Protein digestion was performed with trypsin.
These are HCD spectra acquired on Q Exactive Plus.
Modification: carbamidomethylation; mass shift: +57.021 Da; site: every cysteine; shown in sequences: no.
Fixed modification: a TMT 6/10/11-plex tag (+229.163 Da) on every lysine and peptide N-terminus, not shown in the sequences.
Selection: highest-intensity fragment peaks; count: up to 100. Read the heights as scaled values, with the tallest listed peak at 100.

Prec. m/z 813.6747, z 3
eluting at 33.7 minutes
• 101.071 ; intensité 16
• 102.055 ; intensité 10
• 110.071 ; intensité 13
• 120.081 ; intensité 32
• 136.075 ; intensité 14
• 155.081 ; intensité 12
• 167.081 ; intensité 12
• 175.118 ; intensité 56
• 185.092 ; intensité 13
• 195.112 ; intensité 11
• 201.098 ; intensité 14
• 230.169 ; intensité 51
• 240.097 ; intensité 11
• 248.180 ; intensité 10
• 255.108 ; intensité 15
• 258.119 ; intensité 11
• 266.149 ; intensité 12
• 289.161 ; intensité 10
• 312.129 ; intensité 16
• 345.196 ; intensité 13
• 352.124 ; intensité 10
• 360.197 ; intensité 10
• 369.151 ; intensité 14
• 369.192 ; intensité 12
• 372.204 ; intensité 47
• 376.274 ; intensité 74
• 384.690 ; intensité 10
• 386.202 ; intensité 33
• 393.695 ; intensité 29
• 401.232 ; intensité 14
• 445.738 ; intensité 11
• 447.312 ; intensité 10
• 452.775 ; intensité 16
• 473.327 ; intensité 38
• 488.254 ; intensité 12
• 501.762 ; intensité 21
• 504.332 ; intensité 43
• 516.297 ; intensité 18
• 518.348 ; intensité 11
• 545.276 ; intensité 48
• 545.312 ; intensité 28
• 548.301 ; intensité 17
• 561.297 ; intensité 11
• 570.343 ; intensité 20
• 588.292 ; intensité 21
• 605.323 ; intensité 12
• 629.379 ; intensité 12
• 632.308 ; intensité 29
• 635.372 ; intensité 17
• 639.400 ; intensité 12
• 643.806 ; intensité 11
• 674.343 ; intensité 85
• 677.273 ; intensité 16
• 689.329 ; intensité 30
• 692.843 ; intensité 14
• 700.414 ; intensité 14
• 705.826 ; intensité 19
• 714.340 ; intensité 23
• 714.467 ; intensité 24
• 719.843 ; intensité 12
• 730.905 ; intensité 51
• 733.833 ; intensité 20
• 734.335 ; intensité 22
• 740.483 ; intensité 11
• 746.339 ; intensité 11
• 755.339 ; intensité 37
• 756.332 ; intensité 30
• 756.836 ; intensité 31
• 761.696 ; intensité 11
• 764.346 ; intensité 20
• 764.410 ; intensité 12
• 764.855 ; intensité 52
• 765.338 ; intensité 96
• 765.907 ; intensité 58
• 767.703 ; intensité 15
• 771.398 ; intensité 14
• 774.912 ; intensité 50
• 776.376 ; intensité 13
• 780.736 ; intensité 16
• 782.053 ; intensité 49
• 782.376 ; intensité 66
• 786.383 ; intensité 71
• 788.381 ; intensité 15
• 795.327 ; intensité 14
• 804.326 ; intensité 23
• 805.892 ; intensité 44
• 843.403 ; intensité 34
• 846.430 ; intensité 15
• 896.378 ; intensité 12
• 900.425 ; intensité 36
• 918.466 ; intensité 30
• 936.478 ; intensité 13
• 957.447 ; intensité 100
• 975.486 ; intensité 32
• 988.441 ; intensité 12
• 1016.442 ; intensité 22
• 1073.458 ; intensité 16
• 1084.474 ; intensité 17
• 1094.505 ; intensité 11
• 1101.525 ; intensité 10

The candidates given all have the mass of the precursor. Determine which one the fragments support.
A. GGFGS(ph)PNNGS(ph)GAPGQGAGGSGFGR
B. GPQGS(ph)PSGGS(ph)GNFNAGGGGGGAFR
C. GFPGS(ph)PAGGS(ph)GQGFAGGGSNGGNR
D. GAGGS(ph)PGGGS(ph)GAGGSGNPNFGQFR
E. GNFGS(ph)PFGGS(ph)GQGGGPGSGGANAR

Best fit: E
The b and y ion matches total 3 for A, 1 for B, 3 for C, 3 for D and 16 for E.

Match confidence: 0.99
Annotation:
* 175.118 = y1
* 360.197 = y3
* 488.254 = y5
* 545.276 = y6
* 632.308 = y7
* 689.329 = y8
* 786.383 = y9
* 393.695 = y9++
* 843.403 = y10
* 900.425 = y11
* 957.447 = y12
* 401.232 = b2
* 548.301 = b3
* 605.323 = b4
* 1016.442 = b7
* 1073.458 = b8
* 384.690 = y9-H2O++
* 588.292 = b4-NH3
* 674.343 = b5-H3PO4
* 771.398 = b6-H3PO4
* 918.466 = b7-H3PO4
* 975.486 = b8-H3PO4
* 988.441 = a7
* 101.071 = immonium Q
* 120.081 = immonium F
* 230.169 = tag ion
Likely also present: GTAGLAGTDGETTTQGLDGLSER [z=3] - b4 516.297, y5 561.297, b5 629.379, b6 700.414, y8 846.430